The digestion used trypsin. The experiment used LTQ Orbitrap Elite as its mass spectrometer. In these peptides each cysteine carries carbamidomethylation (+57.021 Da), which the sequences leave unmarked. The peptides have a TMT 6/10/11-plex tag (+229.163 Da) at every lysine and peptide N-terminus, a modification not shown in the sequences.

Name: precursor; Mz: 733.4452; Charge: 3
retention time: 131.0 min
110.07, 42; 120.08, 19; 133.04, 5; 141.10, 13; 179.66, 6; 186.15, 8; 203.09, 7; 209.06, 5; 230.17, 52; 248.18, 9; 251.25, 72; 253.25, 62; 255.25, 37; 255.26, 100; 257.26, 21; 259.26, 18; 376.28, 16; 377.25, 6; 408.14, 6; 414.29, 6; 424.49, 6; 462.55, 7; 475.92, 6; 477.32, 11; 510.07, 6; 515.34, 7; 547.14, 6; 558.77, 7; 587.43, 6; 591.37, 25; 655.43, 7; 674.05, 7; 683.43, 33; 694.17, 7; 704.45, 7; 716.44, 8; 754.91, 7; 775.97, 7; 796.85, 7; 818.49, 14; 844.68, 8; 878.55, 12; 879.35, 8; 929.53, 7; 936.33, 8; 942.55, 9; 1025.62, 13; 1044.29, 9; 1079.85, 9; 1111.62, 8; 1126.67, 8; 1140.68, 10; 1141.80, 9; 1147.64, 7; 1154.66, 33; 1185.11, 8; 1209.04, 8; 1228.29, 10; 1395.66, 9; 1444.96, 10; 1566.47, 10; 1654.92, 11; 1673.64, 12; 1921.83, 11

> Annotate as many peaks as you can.
y1+ +K = 376.28 | y2+ +T = 477.32 | y3+ +N = 591.37 | y4+ +I = 704.45 | y5+ +N = 818.49 | b1+ +K = 587.43 | b3+ +QY = 878.55 | b4+ +F = 1025.62 | b5+ +E = 1154.66 | a5+ = 1126.67 | imm F = 120.08 | intact tag = 230.17

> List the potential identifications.
#1 KQYFEIININTK, 0.99

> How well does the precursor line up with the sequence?
Calculation gives m/z 733.4433, hence an error of +2.7 ppm.

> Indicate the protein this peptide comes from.
Uncharacterized protein (MGAL_10B094132, A0A8B6BQZ4), residues 178 to 189.

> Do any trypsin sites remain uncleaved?
After K1; 1 in total.